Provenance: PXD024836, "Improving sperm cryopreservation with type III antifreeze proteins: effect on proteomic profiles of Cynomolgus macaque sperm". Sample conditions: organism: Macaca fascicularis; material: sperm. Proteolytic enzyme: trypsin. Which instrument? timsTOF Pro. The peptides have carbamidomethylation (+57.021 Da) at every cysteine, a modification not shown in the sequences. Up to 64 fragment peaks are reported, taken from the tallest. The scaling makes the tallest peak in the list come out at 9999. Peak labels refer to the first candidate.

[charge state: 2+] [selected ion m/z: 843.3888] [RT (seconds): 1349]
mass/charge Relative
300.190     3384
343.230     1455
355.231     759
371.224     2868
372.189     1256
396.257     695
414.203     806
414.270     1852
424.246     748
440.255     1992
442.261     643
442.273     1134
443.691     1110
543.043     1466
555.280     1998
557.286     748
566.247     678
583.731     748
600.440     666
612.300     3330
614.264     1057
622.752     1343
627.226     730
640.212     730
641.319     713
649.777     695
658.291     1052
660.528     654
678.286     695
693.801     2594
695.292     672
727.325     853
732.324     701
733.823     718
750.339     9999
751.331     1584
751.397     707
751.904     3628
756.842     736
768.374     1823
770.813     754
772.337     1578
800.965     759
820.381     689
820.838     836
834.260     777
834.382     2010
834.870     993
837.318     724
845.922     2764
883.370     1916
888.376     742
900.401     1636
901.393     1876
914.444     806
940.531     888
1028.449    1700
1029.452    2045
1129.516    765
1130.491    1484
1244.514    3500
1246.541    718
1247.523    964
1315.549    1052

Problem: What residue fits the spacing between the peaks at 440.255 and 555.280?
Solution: The gap equals 115.025 and corresponds to aspartate (D), which has a residue mass of 115.027.

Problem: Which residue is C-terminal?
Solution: Residue: lysine (K).

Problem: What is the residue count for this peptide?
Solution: Peptide length = 16 residues.

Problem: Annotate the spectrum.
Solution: 440.255 is y4 | 555.280 is y5 +D | 612.300 is y6 +G | 772.337 is y7 +C | 900.401 is y8 +Q | 1028.449 is y9 +Q | 1129.516 is y10 +T | 1244.514 is y11 +D | 622.752 is y11^2 | 1315.549 is y12 +A | 658.291 is y12^2 | 693.801 is y13^2 +A | 750.339 is y14^2 +L | 300.190 is b3 +SVL | 371.224 is b4 +A | 442.261 is b5 +A | 557.286 is b6 +D | 914.444 is b9 +TQQ | 1246.541 is b12 +CGD | 883.370 is y8-NH3 | 614.264 is y11-NH3^2 | 649.777 is y12-NH3^2 | 424.246 is b5-H2O | 768.374 is b8-H2O | 343.230 is a4 | 834.382 is prec-H2O^2 | 834.870 is prec-NH3^2 | 355.231 is int. VLAA | 1029.452 is y9 isotope

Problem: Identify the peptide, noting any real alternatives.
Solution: SVLAADTQQCGDGVHK
Estimated confidence: 99%

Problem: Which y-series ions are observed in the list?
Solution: y4, y5, y6, y7, y8, y9, y10, y11, y12, y13 and y14.

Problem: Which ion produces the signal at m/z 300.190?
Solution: Assignment for m/z 300.190: b3, i.e. the first 3 residues (SVL), charge 1+.

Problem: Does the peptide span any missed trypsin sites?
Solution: None.